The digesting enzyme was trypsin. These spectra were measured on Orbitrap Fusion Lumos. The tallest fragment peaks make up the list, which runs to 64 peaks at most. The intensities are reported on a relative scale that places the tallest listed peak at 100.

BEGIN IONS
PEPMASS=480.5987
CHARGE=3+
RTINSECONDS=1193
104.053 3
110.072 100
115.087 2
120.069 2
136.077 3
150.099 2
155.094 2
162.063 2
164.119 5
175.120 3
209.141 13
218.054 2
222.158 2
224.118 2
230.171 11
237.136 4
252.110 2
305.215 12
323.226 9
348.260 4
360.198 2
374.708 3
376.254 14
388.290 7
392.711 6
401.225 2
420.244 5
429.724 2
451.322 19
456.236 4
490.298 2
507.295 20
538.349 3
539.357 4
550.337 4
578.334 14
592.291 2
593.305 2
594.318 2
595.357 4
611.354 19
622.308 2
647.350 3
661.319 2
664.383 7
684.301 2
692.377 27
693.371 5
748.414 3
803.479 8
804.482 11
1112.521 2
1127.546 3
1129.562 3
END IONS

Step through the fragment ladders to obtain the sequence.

With a charge of 3+, the precursor at m/z 480.5987 amounts to 1438.774 Da as a neutral molecule.

We read the y series from the C-terminus, starting from water plus a proton (19.018):
y1 451.322: +432.304 = K(+304.21)
y2 611.354: +160.032 = C(+57.02)
y3 748.414: +137.060 = H
Step from the last y ion to MH+: 691.37 = a gap of unknown composition

From the N-terminus, the b series, with one proton (1.007) as its origin:
b1 376.254: +375.247 = A with the terminal +304.21
b2 507.295: +131.041 = M
b3 578.334: +71.039 = A
b4 692.377: +114.043 = N
Beyond the last b ion, up to the whole peptide (MH+, less water): 729.39 = a gap of unknown composition

Assigned peptide [TMTpro]-AMANHC[Carbamidomethyl]K[TMTpro], theoretical mass 1438.767 Da.

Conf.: 99%
Peak assignments: 451.32 = y1 +K[TMTpro], 611.35 = y2 +C[Carbamidomethyl], 748.41 = y3 +H, 374.71 = y3²⁺, 376.25 = b1 +[TMTpro]-A, 507.30 = b2 +M, 578.33 = b3 +A, 692.38 = b4 +N, 348.26 = a1, 550.34 = a3, 664.38 = a4, 252.11 = internal NH, 104.05 = imm. M, 110.07 = imm. H, 305.22 = intact tag